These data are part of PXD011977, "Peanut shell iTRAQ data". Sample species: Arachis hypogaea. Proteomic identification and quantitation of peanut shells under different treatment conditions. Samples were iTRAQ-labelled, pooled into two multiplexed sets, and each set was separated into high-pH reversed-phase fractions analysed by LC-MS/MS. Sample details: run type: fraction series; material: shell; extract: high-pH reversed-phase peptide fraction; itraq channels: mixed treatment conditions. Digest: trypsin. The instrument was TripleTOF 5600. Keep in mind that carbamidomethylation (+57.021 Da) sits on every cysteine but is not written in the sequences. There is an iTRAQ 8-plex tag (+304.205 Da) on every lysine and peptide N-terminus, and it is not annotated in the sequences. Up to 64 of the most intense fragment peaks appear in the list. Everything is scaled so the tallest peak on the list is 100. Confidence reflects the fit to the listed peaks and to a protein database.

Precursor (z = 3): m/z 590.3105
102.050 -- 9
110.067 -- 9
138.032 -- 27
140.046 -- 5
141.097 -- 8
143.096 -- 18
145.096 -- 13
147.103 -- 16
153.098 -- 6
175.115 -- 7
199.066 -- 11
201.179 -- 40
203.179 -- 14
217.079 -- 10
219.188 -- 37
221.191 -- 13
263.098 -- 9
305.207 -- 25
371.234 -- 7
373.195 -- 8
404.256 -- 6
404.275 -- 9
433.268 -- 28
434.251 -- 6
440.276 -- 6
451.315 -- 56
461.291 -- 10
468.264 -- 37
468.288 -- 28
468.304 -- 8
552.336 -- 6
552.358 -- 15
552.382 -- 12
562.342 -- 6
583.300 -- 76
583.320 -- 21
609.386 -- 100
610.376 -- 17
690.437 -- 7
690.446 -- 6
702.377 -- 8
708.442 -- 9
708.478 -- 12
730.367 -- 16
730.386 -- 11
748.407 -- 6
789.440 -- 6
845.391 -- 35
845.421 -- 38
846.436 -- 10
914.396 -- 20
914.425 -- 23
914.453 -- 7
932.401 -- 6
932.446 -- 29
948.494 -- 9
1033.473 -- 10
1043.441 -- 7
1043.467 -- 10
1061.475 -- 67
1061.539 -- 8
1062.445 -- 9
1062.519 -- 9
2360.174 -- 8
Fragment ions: [(451.315, "y1 +K"), (552.358, "y2 +T"), (609.386, "y3 +G"), (708.442, "y4 +V"), (468.264, "b1 +Y"), (583.300, "b2 +D"), (730.367, "b3 +F"), (845.391, "b4 +D"), (932.446, "b5 +S"), (1061.475, "b6 +E"), (690.446, "y4-18"), (914.425, "b5-18"), (1043.467, "b6-18"), (440.276, "a1"), (702.377, "a3"), (1033.473, "a6"), (217.079, "SE internal")]
Proposed peptide: YDFDSEVGTK
Chance of being right: 0.99
Modified residues: only the fixed ones | Elemental formula: C65[13C]14H121N17[15N]2O26 | Calculated mass: 1767.9141 Da | Error: -2.5 ppm | Matched intensity: 46% | Bond coverage: 9 of 9